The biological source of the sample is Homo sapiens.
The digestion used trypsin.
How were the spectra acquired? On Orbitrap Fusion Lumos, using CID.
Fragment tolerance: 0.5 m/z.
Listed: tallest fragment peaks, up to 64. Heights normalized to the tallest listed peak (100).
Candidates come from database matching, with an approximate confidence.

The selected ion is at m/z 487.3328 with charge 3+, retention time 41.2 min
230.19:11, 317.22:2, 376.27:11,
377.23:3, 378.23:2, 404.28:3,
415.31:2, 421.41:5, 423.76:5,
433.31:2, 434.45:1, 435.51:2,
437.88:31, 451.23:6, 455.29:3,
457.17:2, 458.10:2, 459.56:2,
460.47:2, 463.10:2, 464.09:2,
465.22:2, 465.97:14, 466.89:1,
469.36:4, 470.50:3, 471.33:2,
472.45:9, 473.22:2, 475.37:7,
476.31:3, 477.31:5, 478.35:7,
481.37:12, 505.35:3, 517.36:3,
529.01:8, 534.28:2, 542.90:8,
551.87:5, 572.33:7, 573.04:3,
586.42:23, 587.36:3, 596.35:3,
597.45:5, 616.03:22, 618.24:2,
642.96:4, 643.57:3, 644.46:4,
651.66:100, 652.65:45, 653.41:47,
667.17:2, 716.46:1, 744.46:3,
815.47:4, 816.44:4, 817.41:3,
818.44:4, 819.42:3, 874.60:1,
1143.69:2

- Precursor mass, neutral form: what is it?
  (m/z − 1.00728) × 3 = 1458.977 Da.

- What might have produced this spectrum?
  [+229.1629]-SSLK[+229.1629]PIK[+229.1629]
ID confidence: 99%
Other contenders: none close

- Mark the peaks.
  317.22 b1
376.27 y1 or a2
404.28 b2
437.88 b4²⁺
472.45 y4²⁺
481.37 precursor-H2O³⁺
517.36 b3
529.01 y5²⁺
542.90 b6²⁺
572.33 y6²⁺
586.42 y3
587.36 y3 M+1
874.60 b4
1143.69 y6

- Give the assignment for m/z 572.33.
  The ion y6²⁺ gives the peak at m/z 572.33; it corresponds to the last 6 residues (SLKPIK), charge 2+.

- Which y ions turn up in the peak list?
  y3, y4, y5 and y6.

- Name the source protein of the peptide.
  Nipped-B-like protein (NIPBL, Q6KC79), residues 1026 to 1032.